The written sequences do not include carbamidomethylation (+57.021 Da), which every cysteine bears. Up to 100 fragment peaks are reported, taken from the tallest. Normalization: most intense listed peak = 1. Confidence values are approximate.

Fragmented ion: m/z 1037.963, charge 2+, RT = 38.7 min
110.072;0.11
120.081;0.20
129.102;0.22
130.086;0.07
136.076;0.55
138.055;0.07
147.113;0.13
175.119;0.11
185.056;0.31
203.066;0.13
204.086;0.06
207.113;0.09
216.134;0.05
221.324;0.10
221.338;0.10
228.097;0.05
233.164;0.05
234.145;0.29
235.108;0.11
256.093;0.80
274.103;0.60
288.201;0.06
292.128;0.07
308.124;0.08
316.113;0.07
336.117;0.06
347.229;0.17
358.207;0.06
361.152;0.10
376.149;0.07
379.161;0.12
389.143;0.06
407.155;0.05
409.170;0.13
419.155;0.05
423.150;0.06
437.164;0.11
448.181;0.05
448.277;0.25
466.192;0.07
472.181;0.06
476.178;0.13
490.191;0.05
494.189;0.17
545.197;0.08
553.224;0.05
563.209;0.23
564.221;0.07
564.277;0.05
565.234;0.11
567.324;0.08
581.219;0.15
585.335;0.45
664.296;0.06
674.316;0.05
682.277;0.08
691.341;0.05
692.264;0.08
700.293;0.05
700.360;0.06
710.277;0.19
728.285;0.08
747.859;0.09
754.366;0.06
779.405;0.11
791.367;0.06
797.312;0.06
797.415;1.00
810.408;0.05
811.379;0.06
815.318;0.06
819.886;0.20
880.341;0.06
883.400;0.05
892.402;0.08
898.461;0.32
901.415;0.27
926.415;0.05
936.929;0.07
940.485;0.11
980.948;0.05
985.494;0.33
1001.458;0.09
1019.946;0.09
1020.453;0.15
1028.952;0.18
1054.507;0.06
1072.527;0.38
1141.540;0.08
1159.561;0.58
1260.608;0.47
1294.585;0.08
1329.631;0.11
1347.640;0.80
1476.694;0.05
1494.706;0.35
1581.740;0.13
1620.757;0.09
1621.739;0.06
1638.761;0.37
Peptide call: DSAYGSFSTSSSTPDHTLSK
Confidence in the match: high, 99%
Elemental formula: C87H131N23O36; Calculated monoisotopic mass: 2073.9127 Da; Bond coverage: 18 of 19; Organism: Homo sapiens; Neutral mass: 2073.911 Da; Order not shown by the fragments: D1-S2
Fragment annotation: {"Imm-H": 110.072, "Imm-F": 120.081, "y1-H2O": 129.102, "y1-NH3": 130.086, "Imm-Y": 136.076, "y1": 147.113, "b2-H2O": 185.056, "b2": 203.066, "internal AY-CO": 207.113, "y2-H2O": 216.134, "y2": 234.145, "internal AY": 235.108, "b3-H2O": 256.093, "b3": 274.103, "internal AYG": 292.128, "internal YGS": 308.124, "y3": 347.229, "internal SAYG": 379.161, "a4": 409.170, "b4-H2O": 419.155, "b4": 437.164, "y4": 448.277, "a5": 466.192, "b5-H2O": 476.178, "b5": 494.189, "a6": 553.224, "b6-H2O": 563.209, "internal PDHTL": 564.277, "y5-H2O": 567.324, "b6": 581.219, "y5": 585.335, "y13++": 674.316, "a7": 700.293, "y6": 700.360, "b7-H2O": 710.277, "b7": 728.285, "y14++": 747.859, "y7-H2O": 779.405, "y15++": 791.367, "b8-H2O": 797.312, "y7": 797.415, "b8": 815.318, "y16++": 819.886, "y17-H2O++": 892.402, "y8": 898.461, "y17++": 901.415, "y18++": 936.929, "y9": 985.494, "precursor-H2O++": 1028.952, "y10-H2O": 1054.507, "y10": 1072.527, "y11-H2O": 1141.540, "y11": 1159.561, "y12": 1260.608, "y13-H2O": 1329.631, "y13": 1347.640, "y14-H2O": 1476.694, "y14": 1494.706, "y15": 1581.740, "y16-H2O": 1620.757, "y16-NH3": 1621.739, "y16": 1638.761}

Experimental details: The sample originates from Homo sapiens. Proteolytic enzyme: trypsin. Ion dissociation was performed by HCD.